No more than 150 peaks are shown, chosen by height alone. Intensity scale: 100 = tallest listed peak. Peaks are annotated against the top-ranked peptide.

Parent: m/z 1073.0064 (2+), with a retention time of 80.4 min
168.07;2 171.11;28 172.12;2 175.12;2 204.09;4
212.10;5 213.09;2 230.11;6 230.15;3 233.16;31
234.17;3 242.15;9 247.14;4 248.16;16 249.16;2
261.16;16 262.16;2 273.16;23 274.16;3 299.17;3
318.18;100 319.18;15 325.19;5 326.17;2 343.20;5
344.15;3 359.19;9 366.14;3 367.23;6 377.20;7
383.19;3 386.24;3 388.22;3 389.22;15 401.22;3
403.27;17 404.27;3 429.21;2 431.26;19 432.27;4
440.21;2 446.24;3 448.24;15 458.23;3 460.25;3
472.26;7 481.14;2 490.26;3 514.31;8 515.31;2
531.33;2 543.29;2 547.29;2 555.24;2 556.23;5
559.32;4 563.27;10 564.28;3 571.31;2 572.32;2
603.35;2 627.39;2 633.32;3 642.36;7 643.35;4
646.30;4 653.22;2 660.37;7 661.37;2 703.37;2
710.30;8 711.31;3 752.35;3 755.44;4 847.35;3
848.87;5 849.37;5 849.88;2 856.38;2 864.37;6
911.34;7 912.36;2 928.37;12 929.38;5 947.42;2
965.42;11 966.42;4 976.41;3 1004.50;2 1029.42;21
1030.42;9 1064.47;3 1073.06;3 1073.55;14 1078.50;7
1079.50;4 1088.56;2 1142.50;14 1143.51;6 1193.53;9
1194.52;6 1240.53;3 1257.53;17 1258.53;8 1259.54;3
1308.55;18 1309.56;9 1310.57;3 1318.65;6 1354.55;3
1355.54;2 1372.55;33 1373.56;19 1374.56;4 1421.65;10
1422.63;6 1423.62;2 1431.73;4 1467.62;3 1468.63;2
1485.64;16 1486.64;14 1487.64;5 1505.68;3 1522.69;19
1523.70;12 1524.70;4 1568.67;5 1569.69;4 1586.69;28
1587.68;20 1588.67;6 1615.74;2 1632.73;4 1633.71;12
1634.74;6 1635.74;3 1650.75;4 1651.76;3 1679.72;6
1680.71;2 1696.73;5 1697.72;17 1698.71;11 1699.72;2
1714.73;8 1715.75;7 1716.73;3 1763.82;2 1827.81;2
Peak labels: 248.16 is y2 +TK, 377.20 is y3 +E, 448.24 is y4 +A, 563.27 is y5 +D, 710.30 is y6 +M[Oxidation], 928.37 is y7 +W[Dioxidation], 1029.42 is y8 +T, 1142.50 is y9 +L, 1257.53 is y10 +D, 1372.55 is y11 +D, 1485.64 is y12 +L, 1586.69 is y13 +T, 1714.73 is y14 +Q, 171.11 is b2 +AV, 318.18 is b3 +F, 431.26 is b4 +I, 559.32 is b5 +Q, 660.37 is b6 +T, 230.15 is y2-H2O, 359.19 is y3-H2O, 646.30 is y6-CH4SO, 864.37 is y7-CH4SO, 911.34 is y7-NH3, 965.42 is y8-CH4SO, 1078.50 is y9-CH4SO, 1193.53 is y10-CH4SO, 1308.55 is y11-CH4SO, 1354.55 is y11-H2O, 1421.65 is y12-CH4SO, 1467.62 is y12-H2O, 1522.69 is y13-CH4SO, 1568.67 is y13-H2O, 1650.75 is y14-CH4SO, 1696.73 is y14-H2O, 1697.72 is y14-NH3, 848.87 is y14-H2O 2+, 642.36 is b6-H2O, 755.44 is b7-H2O, 403.27 is a4, 531.33 is a5, 212.10 is internal-QT-H2O, 230.11 is internal-QT, 233.16 is internal-FI-CO, 242.15 is internal-IQ, 247.14 is internal-VF, 261.16 is internal-FI, 325.19 is internal-IQT-H2O, 343.20 is internal-IQT, 344.15 is internal-LDD, 389.22 is internal-FIQ, 458.23 is internal-QTLD, 481.14 is internal-W[Dioxidation]M[Oxidation]D, 490.26 is internal-FIQT, 172.12 is b2 iso1, 234.17 is internal-FI-CO iso1, 249.16 is y2 iso1, 262.16 is internal-FI iso1, 319.18 is b3 iso1, 404.27 is a4 iso1, 432.27 is b4 iso1, 564.28 is y5 iso1, 661.37 is b6 iso1, 711.31 is y6 iso1, 849.37 is y14-H2O 2+ iso1, 929.38 is y7 iso1, 966.42 is y8-CH4SO iso1, 1030.42 is y8 iso1, 1079.50 is y9-CH4SO iso1, 1143.51 is y9 iso1, 1258.53 is y10 iso1, 1259.54 is y10 iso2, 1309.56 is y11-CH4SO iso1, 1310.57 is y11-CH4SO iso2, 1373.56 is y11 iso1, 1374.56 is y11 iso2, 1468.63 is y12-H2O iso1, 1486.64 is y12 iso1, 1487.64 is y12 iso2, 1523.70 is y13-CH4SO iso1, 1524.70 is y13-CH4SO iso2, 1587.68 is y13 iso1, 1588.67 is y13 iso2, 1651.76 is y14-CH4SO iso1, 1698.71 is y14-NH3 iso1, 1699.72 is y14-NH3 iso2
Call: AVFIQTLDDLTW[Dioxidation]M[Oxidation]DAETK [90%]
Modified residues: dioxidation on W12 and oxidation on M13
Chemical formula: C94H145N21O34S
Theoretical neutral mass: 2143.9984 Da
Share of listed intensity explained: 78%
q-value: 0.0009
Protein: Neprilysin (MME, E1BPL8)
Location: 449-466
Taxon: Bos taurus
Neutral mass: 2143.998 Da

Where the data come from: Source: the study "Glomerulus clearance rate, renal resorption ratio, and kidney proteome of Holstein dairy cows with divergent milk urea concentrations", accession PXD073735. Organism: Bos taurus. Recorded for this sample: strain: German Holstein; material: kidney cortex and medulla; medium: total mixed ration, 15% crude protein. Protease for the digest: trypsin. Measured on Q Exactive HF.